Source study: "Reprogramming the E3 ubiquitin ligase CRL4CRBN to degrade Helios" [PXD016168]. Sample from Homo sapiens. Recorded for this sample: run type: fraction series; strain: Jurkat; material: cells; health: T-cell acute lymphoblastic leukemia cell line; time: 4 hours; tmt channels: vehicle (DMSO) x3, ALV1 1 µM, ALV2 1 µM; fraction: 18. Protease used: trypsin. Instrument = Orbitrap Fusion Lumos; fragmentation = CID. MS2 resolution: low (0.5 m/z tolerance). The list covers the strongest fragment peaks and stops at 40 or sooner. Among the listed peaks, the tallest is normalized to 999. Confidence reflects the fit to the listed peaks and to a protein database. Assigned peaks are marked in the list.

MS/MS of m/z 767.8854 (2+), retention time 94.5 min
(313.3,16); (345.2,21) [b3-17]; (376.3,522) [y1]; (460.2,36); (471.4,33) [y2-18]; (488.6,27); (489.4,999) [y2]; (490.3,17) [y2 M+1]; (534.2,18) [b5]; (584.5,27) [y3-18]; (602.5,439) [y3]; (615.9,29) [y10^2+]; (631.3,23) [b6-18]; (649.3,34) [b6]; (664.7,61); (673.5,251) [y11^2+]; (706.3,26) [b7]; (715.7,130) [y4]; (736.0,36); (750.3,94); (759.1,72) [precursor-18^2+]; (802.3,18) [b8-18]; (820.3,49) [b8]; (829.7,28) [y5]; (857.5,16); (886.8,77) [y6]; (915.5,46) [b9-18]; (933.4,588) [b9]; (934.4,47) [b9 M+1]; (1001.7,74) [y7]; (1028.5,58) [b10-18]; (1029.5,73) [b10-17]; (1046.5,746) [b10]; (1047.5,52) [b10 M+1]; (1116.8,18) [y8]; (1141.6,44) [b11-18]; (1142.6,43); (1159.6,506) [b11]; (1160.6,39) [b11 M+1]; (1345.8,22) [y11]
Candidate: [Acetyl]-M[Oxidation]DGGDDGNLIIK[TMT6plex] - 0.99
PTMs: acetylation on the N-terminus, oxidation on M1 and a TMT 6/10/11-plex tag on K12
Molecular formula: C61[13C]4H108N15[15N]O24S
Calculated monoisotopic mass: 1533.7548 Da
Precursor error: +1.0 ppm
Bond coverage: 10 of 11
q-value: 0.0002